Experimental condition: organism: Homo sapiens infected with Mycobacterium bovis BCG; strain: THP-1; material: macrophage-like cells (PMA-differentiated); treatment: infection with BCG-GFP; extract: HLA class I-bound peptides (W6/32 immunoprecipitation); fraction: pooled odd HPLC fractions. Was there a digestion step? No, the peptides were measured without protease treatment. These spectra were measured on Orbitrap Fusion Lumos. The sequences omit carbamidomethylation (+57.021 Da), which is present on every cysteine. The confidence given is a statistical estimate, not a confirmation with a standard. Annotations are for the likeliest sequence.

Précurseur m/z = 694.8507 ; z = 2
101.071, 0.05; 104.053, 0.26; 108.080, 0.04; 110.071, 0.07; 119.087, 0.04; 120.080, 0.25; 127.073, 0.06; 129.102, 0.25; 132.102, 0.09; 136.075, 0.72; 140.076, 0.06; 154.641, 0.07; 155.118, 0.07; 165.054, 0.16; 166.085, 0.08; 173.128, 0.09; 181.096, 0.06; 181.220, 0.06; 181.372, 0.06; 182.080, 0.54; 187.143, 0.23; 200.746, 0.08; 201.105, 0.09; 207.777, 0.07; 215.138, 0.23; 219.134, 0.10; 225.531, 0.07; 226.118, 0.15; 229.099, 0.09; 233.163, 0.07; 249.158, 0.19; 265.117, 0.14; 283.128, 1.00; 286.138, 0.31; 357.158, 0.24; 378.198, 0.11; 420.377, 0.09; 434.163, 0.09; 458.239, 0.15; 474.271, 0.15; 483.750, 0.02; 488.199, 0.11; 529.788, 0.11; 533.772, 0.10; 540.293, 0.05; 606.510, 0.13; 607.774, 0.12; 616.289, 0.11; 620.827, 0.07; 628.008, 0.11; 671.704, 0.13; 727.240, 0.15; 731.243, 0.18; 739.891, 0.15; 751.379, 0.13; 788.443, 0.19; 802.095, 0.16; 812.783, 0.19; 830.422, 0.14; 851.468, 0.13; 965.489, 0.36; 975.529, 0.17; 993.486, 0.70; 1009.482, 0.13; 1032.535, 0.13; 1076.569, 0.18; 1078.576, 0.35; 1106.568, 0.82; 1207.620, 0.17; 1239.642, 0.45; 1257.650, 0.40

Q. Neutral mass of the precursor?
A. In daltons, 1387.687, from (m/z − 1.00728) × 2.

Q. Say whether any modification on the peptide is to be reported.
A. Negative.

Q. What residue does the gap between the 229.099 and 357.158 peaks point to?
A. The distance between the peaks is 128.059, which fits the residue mass of glutamine (Q), 128.059.

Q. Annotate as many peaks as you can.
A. y1 +Y 182.080, y2 +T 283.128, y8 1032.535, y10 +PQ 1257.650, b2 +MP 229.099, b3 +Q 357.158, b4 +M 488.199, b5 +K 616.289, b7 +TL 830.422, b8 +Y 993.486, b9 +L 1106.568, b10 +T 1207.620, y2-H2O 265.117, y3-H2O 378.198, y10-H2O 1239.642, a2 201.105, a8 965.489, a9 1078.576, internal TL-CO 187.143, internal TL 215.138, internal PQ 226.118, internal MKTL 474.271, imm(Q) 101.071, imm(M) 104.053, imm(Y) 136.075

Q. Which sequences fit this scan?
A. MPQMKTLYLTY - confident, 99%

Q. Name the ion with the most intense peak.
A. The ion y2 accounts for m/z 283.128: the last 2 residues (TY), charge 1+.

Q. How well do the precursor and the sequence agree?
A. Compared with the calculated m/z (694.8513), the error amounts to -0.8 ppm.

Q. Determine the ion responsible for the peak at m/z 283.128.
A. The ion y2 accounts for m/z 283.128: the last 2 residues (TY), charge 1+.